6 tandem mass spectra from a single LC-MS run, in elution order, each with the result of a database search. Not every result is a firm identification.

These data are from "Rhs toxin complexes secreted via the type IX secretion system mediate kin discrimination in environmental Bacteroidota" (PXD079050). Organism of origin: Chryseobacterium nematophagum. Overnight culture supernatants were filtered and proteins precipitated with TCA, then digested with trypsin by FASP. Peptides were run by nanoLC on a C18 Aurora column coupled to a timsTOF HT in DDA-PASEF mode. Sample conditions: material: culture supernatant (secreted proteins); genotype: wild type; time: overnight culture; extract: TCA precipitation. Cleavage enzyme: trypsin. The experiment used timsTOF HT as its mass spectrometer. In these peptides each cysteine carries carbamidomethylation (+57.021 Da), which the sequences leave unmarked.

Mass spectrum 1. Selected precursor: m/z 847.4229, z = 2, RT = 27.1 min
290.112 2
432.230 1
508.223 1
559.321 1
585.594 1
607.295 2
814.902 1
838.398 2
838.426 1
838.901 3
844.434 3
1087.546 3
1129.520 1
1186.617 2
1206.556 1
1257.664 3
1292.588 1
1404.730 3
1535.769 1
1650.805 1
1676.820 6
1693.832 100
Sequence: no peptide assigned

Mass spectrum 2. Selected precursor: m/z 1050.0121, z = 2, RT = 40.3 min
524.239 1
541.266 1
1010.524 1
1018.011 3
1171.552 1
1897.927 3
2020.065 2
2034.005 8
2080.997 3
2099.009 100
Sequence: unknown

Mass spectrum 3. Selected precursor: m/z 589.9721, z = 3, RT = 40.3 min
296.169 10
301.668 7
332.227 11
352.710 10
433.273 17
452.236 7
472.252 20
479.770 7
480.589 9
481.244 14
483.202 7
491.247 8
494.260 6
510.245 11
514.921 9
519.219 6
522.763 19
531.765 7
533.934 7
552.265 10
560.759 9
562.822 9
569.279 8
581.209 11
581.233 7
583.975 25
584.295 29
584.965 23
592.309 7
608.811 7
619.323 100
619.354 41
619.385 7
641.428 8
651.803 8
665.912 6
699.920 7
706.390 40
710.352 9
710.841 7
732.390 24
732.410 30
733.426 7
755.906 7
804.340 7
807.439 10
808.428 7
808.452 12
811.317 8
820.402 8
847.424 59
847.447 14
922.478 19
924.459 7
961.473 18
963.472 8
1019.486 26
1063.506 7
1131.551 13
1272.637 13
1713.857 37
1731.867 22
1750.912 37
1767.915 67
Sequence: no peptide assigned

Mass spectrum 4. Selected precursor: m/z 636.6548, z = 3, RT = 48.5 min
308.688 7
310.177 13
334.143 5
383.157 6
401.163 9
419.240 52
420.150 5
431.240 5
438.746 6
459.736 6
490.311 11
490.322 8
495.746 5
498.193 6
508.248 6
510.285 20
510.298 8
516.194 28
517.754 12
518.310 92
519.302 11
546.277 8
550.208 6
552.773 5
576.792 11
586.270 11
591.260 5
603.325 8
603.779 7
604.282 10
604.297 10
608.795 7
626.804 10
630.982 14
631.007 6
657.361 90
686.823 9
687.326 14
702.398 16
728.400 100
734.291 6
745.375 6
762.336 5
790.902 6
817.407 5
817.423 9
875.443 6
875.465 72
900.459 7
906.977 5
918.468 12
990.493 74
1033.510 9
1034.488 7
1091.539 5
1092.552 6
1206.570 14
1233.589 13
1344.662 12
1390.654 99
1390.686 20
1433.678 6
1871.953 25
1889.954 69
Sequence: not identified

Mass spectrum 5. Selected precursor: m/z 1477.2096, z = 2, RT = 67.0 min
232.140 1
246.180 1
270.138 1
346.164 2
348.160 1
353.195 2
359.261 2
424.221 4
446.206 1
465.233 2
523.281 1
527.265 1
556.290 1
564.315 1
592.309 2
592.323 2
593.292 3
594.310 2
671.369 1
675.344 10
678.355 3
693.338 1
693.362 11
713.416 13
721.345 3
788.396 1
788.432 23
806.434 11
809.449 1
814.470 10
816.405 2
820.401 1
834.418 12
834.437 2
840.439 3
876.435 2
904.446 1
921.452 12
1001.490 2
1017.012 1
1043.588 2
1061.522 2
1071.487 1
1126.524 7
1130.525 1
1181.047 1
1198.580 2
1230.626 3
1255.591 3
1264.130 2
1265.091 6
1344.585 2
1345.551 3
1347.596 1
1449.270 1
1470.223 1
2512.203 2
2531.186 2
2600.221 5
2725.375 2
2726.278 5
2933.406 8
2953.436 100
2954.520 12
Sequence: not identified

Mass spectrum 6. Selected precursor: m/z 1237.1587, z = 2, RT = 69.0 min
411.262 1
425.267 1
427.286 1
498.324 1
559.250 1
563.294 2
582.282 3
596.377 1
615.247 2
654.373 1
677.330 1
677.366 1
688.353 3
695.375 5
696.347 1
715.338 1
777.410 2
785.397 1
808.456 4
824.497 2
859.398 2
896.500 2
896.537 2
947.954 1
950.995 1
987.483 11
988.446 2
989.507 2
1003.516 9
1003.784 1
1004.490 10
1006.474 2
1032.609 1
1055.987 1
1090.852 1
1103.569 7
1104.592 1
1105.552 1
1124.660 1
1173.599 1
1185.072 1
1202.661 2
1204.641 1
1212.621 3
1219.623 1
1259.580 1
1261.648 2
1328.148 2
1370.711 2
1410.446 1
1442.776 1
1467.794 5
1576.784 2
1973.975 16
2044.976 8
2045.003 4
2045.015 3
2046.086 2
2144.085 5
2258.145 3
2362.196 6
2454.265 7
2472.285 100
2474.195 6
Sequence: no confident match